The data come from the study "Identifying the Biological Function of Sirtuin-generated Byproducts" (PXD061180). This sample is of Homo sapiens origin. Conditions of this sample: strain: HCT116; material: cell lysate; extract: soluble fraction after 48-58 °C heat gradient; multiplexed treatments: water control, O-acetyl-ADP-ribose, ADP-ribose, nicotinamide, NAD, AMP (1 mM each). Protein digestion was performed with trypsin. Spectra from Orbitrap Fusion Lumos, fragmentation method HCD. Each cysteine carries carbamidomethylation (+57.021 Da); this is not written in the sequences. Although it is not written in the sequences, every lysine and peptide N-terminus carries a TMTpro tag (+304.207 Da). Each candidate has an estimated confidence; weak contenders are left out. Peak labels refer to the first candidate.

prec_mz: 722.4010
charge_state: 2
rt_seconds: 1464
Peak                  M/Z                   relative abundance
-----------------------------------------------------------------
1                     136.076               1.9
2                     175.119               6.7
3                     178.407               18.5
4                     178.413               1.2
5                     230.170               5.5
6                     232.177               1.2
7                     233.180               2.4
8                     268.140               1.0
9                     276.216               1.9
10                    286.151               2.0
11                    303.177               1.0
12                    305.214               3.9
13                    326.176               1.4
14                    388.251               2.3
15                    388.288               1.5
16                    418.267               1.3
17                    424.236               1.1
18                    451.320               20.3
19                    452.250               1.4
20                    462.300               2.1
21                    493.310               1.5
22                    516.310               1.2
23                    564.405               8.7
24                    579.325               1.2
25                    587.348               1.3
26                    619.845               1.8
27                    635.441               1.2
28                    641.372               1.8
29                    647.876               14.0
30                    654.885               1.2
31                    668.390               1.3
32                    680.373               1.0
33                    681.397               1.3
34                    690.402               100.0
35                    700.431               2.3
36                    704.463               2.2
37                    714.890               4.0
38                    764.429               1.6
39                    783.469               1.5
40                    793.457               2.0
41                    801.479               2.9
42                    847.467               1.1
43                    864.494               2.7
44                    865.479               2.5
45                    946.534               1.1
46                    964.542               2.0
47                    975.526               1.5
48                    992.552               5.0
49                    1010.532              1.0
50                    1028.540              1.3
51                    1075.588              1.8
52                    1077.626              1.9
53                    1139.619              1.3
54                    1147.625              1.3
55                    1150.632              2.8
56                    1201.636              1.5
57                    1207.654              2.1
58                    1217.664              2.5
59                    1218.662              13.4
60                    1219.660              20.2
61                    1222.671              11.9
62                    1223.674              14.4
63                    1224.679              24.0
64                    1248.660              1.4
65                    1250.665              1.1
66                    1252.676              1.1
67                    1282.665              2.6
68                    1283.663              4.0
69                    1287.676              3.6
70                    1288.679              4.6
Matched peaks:
m/z 175.12: y1
m/z 303.18: y2
m/z 579.33: y4
m/z 680.37: y5
m/z 793.46: y6
m/z 864.49: y7
m/z 992.55: y8
m/z 452.25: b1
m/z 764.43: b4
m/z 865.48: b5
m/z 1028.54: b6
m/z 286.15: y2-17
m/z 424.24: y7-17^2
m/z 975.53: y8-17
m/z 516.31: b2-64
m/z 587.35: b3-64
m/z 700.43: b4-64
m/z 801.48: b5-64
m/z 847.47: b5-18
m/z 964.54: b6-64
m/z 1010.53: b6-18
m/z 1077.63: b7-64
m/z 690.40: parent-64^2
m/z 136.08: imm(Y)
m/z 305.21: tag ion
First choice: M[+15.9949]QALTYLQR
Estimated probability: 0.90
PTMs: oxidation on M1 | Molecular formula: C57[13C]7H107N15[15N]2O18S | Calculated monoisotopic mass: 1442.7876 Da | Bonds covered: 8 of 8 | Source protein: Golgi-specific brefeldin A-resistance guanine nucleotide exchange factor 1 (GBF1, Q92538) | Residues: 1563-1571